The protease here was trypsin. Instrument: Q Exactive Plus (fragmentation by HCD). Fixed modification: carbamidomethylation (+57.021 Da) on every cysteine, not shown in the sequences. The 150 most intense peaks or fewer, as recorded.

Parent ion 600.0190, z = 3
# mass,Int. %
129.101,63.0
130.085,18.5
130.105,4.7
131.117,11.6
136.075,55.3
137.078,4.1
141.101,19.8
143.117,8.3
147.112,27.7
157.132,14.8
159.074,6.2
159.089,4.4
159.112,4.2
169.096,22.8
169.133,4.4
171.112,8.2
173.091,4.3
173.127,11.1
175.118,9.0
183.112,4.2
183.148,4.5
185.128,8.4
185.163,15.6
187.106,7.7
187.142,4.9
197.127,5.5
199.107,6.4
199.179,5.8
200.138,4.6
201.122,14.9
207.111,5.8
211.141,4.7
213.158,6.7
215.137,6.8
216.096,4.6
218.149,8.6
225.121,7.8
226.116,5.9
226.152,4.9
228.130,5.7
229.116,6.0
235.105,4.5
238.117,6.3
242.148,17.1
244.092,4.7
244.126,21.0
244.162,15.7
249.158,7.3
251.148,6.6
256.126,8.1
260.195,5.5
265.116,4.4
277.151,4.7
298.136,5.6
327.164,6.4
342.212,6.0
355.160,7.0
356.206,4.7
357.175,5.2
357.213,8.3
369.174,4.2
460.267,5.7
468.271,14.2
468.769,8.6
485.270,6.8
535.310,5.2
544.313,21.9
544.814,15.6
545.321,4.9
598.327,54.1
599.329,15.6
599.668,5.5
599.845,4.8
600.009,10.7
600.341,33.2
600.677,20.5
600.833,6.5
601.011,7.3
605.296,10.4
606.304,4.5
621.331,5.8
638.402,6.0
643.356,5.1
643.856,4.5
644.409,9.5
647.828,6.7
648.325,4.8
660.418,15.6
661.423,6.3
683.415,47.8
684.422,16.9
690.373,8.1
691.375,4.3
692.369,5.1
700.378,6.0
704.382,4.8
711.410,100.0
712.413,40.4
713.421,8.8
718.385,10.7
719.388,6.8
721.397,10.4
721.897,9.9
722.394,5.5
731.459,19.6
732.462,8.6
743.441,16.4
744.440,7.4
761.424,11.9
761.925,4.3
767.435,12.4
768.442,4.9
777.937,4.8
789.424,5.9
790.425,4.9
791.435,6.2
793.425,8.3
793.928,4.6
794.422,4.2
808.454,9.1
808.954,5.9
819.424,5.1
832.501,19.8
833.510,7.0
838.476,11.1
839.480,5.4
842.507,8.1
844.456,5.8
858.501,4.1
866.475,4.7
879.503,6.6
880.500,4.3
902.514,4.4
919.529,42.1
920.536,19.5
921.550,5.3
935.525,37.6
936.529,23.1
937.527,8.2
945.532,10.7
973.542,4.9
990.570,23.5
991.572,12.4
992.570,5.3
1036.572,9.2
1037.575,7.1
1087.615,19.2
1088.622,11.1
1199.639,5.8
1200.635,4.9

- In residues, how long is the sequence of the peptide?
  17 residues long.

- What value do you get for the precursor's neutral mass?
  Applying (m/z − 1.00728) × 3 yields 1797.035 Da.

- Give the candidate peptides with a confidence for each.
  AREALGLPASTAFRLPK
Match probability: 90%

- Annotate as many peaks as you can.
  y1-H2O+: 129.101
y1-NH3+: 130.085
y1-H2O+ isotope: 130.105
y1+: 147.112
y2-H2O+: 226.152
PAS-H2O internal: 238.117
ALG internal: 242.148
y2+: 244.162
PAS internal: 256.126
b7++: 356.206
PAST internal: 357.175
y8++: 460.267
y10-H2O++: 535.310
y10++: 544.313
y10++ isotope: 544.814
y10++ 2nd isotope: 545.321
b6+: 598.327
b6+ isotope: 599.329
precursor+++: 600.009
b13++: 643.356
b13++ isotope: 643.856
y5+: 660.418
y5+ isotope: 661.423
a7+: 683.415
a7+ isotope: 684.422
b7+: 711.410
b7+ isotope: 712.413
b7+ 2nd isotope: 713.421
b14++: 721.397
b14++ isotope: 721.897
b14++ 2nd isotope: 722.394
y6+: 731.459
y6+ isotope: 732.462
b15++: 777.937
b8-NH3+: 791.435
b8+: 808.454
y7+: 832.501
y7+ isotope: 833.510
b9+: 879.503
b9+ isotope: 880.500
y8-NH3+: 902.514
y8+: 919.529
y8+ isotope: 920.536
y9-NH3+: 973.542
y9+: 990.570
y9+ isotope: 991.572
y9+ 2nd isotope: 992.570
y10+: 1087.615
y10+ isotope: 1088.622

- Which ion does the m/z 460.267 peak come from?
  The signal at m/z 460.267 is annotated y8++: the last 8 residues (STAFRLPK), charge 2+.

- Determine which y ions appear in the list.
  y1, y2, y5, y6, y7, y8, y9 and y10.

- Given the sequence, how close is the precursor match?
  By calculation the m/z is 600.0160, which means an error of +5.0 ppm.